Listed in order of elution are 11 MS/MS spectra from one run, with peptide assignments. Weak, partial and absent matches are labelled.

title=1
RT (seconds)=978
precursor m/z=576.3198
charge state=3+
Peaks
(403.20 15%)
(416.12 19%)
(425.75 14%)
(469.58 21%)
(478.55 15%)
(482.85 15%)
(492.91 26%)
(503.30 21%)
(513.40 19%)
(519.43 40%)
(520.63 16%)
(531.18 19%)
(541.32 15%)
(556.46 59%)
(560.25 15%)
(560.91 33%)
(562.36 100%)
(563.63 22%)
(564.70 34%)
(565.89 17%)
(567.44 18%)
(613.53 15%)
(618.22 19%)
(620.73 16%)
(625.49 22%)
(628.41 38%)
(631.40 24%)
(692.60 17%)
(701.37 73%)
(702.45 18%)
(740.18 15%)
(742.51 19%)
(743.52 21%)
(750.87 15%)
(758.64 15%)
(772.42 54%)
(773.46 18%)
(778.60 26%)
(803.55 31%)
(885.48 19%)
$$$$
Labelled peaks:
* 403.20 = y(3) +VER
* 531.18 = y(4) +Q
* 701.37 = y(6) +GL
* 772.42 = y(7) +A
* 885.48 = y(8) +I
* 628.41 = y(12) 2+
* 692.60 = y(13) 2+ +K
* 778.60 = y(15) 2+ +AT
* 519.43 = y(15) 3+
* 478.55 = b(9) 2+
* 702.45 = y(6) M+1
* 773.46 = y(7) M+1
Call: [+42.0106]-EATKNAGKIAGLQVER (about even, 60%) / EATKNAGK[+42.0106]IAGLQVER (less likely, 20%) / EATK[+42.0106]NAGKIAGLQVER (less likely, 10%)
Positional isomers that this scan does not fully resolve.
Protein's organism: Mesomycoplasma hyopneumoniae | Observed mass: 1725.938 Da

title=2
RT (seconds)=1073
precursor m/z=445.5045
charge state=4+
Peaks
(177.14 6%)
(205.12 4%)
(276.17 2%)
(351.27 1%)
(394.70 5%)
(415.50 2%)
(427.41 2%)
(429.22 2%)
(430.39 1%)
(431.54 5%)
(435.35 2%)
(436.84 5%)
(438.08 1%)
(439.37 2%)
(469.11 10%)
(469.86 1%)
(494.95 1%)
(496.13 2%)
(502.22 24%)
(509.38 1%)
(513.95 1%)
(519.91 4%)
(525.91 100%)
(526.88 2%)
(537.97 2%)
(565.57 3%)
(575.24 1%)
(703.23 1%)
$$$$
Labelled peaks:
* 565.57 = y(10) 2+
* 469.11 = y(12) 3+ +FK
* 502.22 = y(13) 3+ +V
* 525.91 = y(14) 3+ +A
* 205.12 = b(2) +GF
* 177.14 = a(2)
Call: GFAVFKGDKLLNDKAR (highly likely, 90%)
Mass error: +2.8 ppm | Intensity explained: 76% | Bond coverage: 4 of 15 | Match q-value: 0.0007 | Protein's organism: Mesomycoplasma hyopneumoniae | Observed mass: 1777.989 Da | Order taken from the database: G1-F2, F5-K6, G7-R16

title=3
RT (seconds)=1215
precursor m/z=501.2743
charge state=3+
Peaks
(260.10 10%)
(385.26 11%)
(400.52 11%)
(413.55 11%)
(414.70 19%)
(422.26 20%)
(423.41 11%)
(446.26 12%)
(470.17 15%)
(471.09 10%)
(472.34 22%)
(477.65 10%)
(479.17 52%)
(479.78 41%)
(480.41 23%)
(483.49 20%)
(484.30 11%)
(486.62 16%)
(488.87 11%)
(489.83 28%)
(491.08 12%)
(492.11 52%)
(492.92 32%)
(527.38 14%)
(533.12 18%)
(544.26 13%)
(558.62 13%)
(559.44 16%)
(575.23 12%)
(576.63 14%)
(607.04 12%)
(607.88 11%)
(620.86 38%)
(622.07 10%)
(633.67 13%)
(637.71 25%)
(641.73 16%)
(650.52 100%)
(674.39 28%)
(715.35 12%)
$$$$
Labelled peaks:
* 260.10 = y(2) +LK
* 446.26 = y(4) +AD
* 559.44 = y(5) +L
* 674.39 = y(6) +D
* 650.52 = y(12) 2+
* 715.35 = b(7)
* 414.70 = b(8) 2+ +I
* 472.34 = b(9) 2+ +D
Call: AMAKQANIDLADLK (highly likely, 95%)
Mass error: +2.7 ppm | Intensity explained: 27% | Bond coverage: 6 of 13 | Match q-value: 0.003 | Protein's organism: Mesomycoplasma hyopneumoniae | Observed mass: 1500.801 Da | Order taken from the database: A1-M2, A3-N7, A11-D12, L13-K14

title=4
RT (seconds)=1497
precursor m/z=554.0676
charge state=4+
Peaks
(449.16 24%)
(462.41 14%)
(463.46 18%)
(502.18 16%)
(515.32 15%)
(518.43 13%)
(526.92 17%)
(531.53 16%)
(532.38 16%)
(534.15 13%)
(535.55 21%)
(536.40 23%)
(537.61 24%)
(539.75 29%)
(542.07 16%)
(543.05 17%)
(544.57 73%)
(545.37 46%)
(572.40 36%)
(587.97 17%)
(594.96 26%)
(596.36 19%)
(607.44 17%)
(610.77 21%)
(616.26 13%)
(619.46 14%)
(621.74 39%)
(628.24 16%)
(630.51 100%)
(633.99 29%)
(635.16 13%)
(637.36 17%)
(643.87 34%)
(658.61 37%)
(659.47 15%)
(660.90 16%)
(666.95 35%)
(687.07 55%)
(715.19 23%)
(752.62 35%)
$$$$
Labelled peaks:
* 630.51 = y(10) 2+
* 687.07 = y(11) 2+ +L
* 752.62 = y(12) 2+ +M
* 666.95 = y(17) 3+
* 596.36 = b(6)
Call: SKVPALNMLYNSLHKKELK (more likely than not, 70%)
Observed mass: 2212.241 Da

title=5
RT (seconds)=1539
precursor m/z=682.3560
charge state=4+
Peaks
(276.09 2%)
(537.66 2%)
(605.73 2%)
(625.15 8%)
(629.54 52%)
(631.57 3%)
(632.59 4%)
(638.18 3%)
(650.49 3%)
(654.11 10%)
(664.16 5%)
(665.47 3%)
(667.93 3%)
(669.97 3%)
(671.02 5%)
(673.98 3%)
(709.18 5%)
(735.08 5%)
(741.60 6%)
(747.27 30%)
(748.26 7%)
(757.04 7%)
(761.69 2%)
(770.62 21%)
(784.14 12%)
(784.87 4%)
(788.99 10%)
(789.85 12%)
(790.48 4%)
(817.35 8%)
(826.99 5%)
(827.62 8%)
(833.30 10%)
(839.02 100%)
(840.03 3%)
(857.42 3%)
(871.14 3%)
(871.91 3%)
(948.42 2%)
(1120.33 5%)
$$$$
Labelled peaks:
* 276.09 = y(2) +EK
* 735.08 = y(12) 2+
* 770.62 = y(13) 2+ +A
* 826.99 = y(14) 2+ +I
* 1120.33 = y(19) 2+
* 747.27 = y(19) 3+
* 789.85 = y(20) 3+ +Q
* 839.02 = y(21) 3+ +F
* 629.54 = b(11) 2+
* 665.47 = b(12) 2+ +A
* 784.14 = y(20)-H2O 3+ or y(20)-NH3 3+
Call: LVFQNDDNQIAALRVQEQDRPEK (highly likely, 95%)
Mass error: +6.1 ppm | Intensity explained: 64% | Bond coverage: 8 of 22 | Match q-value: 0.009 | Protein's organism: Mesomycoplasma hyopneumoniae | Observed mass: 2725.395 Da | Order taken from the database: L1-V2, N5-Q9, L13-P21, E22-K23

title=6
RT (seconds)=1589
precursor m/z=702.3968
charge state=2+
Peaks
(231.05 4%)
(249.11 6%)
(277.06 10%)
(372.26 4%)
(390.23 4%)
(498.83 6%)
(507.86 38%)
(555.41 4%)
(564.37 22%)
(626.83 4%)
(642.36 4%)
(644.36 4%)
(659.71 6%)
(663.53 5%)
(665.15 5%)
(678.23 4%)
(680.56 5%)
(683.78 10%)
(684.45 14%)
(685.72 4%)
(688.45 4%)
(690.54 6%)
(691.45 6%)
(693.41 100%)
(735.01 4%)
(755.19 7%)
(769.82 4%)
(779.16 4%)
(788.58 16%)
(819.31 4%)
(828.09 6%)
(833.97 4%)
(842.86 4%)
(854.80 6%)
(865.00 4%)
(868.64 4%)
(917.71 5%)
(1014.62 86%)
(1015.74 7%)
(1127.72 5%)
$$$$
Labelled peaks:
* 788.58 = y(7)
* 917.71 = y(8) +E
* 1014.62 = y(9) +P
* 507.86 = y(9) 2+
* 1127.72 = y(10) +L
* 564.37 = y(10) 2+
* 277.06 = b(2) +EF
* 390.23 = b(3) +L
* 684.45 = y(6)-NH3
* 372.26 = b(3)-H2O
* 249.11 = a(2)
* 693.41 = precursor-H2O 2+
* 1015.74 = y(9) M+1
Call: EFLPESAELKIK (highly likely, 90%)
Mass error: +5.9 ppm | Intensity explained: 71% | Bond coverage: 4 of 11 | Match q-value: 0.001 | Protein's organism: Mesomycoplasma hyopneumoniae | Observed mass: 1402.779 Da | Order taken from the database: E1-F2, S6-K12

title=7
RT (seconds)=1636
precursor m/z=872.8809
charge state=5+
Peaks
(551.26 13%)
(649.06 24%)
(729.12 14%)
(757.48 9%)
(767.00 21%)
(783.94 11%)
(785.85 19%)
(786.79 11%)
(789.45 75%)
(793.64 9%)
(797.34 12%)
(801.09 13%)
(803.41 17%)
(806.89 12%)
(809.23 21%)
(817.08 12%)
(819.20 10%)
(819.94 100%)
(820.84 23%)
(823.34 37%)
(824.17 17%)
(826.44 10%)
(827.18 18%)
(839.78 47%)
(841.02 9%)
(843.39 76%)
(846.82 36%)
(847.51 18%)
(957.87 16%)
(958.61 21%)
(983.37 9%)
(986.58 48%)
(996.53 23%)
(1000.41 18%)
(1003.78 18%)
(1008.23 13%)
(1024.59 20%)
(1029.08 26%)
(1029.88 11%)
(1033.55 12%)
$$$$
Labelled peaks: -
Call: no reliable match
Observed mass: 4359.368 Da

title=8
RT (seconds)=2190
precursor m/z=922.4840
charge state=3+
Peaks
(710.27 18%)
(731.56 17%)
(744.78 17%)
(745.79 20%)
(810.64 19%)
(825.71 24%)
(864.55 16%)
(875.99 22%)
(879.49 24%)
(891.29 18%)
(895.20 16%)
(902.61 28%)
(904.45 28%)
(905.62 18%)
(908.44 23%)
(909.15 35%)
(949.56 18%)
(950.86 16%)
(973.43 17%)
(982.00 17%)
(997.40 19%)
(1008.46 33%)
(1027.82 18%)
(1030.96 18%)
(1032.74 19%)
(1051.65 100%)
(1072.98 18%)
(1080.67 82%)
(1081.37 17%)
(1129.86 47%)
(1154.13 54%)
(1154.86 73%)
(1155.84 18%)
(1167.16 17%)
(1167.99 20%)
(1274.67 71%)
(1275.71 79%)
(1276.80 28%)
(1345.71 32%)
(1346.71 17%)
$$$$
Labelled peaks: -
Call: no reliable match
Observed mass: 2764.430 Da

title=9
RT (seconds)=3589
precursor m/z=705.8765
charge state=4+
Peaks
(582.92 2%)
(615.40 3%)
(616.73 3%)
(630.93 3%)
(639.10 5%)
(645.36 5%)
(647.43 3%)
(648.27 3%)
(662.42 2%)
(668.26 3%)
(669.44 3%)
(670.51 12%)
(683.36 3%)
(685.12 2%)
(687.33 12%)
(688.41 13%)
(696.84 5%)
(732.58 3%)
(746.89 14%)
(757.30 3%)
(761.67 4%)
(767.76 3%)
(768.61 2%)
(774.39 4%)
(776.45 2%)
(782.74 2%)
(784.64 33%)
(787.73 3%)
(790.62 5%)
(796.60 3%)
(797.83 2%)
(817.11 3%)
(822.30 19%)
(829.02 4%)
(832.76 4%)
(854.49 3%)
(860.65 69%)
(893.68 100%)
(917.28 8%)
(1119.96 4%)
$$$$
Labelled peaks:
* 687.33 = y(11) 2+
* 746.89 = y(18) 3+
* 784.64 = y(19) 3+ +I
* 822.30 = y(20) 3+ +L
* 860.65 = y(21) 3+ +D
* 893.68 = y(22) 3+ +V
* 917.28 = y(23) 3+ +A
* 647.43 = y(5)-H2O
* 776.45 = y(6)-NH3
Call: AAVDLIEAFILEYGQKEHQELIYK (highly likely, 90%)
Mass error: +0.8 ppm | Intensity explained: 68% | Bond coverage: 7 of 23 | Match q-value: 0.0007 | Protein's organism: Mesomycoplasma hyopneumoniae | Observed mass: 2819.477 Da | Order taken from the database: E7-Y13, G14-K24

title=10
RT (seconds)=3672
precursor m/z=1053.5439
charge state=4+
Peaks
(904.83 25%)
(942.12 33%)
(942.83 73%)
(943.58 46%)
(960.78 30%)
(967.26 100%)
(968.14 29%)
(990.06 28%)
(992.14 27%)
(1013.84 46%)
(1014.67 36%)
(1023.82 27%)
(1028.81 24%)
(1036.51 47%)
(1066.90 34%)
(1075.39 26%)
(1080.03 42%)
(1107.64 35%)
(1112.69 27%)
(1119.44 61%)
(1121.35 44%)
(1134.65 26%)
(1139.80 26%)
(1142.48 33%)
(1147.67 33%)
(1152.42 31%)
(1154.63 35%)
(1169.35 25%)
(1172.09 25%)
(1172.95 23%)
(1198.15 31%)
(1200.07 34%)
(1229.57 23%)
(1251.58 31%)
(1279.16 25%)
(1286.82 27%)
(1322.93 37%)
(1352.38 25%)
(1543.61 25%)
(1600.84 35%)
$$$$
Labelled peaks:
* 942.83 = y(9)
* 1013.84 = y(10) +A
* 967.26 = b(18) 2+
* 1543.61 = b(29) 2+
* 1286.82 = b(13)-H2O
* 1014.67 = y(10) M+1
Call: TTDVTGGIEFEPGREMVIPGDNVDLTVELIAPIAVEQGTK (about even, 60%)
Observed mass: 4210.146 Da

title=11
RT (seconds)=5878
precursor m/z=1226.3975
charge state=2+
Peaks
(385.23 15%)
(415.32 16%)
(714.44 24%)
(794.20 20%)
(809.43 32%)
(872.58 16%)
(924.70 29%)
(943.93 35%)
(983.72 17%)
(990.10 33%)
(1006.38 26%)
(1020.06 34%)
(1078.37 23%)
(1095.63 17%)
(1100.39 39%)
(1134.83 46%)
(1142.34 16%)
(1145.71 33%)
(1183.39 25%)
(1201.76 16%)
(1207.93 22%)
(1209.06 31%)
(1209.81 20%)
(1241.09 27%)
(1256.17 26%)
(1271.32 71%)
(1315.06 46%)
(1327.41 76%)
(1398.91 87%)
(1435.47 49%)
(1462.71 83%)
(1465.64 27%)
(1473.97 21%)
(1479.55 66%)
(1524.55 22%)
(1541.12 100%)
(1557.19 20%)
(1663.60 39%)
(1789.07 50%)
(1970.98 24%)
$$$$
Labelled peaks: -
Call: unassigned
Observed mass: 2450.780 Da

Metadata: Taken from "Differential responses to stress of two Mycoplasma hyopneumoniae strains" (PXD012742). Organisms in this study: Mesomycoplasma hyopneumoniae J and Mesomycoplasma hyopneumoniae 7448. Protein extracts TCA-acetone precipitated, urea solubilised, reduced, alkylated, trypsin digested, HLB desalted; nanoLC on PepMap C18 with Orbitrap Elite data-dependent top-15 MS/MS, two technical replicates per biological replicate. Recorded for this sample: strain: 7448; treatment: control (no stress). Enzymatic digestion was performed using trypsin. Instrument = LTQ Orbitrap Elite; fragmentation = CID. The fragment scans are low resolution (about ±0.5 m/z).